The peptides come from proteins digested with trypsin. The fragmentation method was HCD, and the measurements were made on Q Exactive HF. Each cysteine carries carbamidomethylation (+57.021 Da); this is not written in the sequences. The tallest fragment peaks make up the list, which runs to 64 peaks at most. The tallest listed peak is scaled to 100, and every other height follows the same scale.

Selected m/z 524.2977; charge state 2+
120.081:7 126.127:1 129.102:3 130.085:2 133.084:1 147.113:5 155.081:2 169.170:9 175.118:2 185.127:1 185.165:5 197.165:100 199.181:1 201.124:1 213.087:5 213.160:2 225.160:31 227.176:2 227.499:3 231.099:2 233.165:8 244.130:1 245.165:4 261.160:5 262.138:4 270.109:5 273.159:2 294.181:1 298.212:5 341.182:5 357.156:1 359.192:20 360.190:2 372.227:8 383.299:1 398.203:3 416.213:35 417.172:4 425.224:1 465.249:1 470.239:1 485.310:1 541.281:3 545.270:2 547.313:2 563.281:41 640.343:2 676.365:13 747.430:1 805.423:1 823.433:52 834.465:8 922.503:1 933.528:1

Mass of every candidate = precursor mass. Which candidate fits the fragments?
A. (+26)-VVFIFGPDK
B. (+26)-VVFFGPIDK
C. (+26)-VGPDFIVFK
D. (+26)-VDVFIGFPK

(+26)-VVFIFGPDK, option A.

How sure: strong
Marked peaks: 147.11: y1, 262.14: y2, 359.19: y3, 416.21: y4, 563.28: y5, 676.37: y6, 823.43: y7, 922.50: y8, 225.16: b2, 372.23: b3, 485.31: b4, 129.10: y1-H2O, 130.09: y1-NH3, 244.13: y2-H2O, 341.18: y3-H2O, 398.20: y4-H2O, 545.27: y5-H2O, 805.42: y7-H2O, 197.17: a2, 155.08: int(GP), 213.09: int(PD), 233.17: int(FI-CO), 261.16: int(FI), 270.11: int(GPD), 465.25: int(FIFG), 120.08: F immonium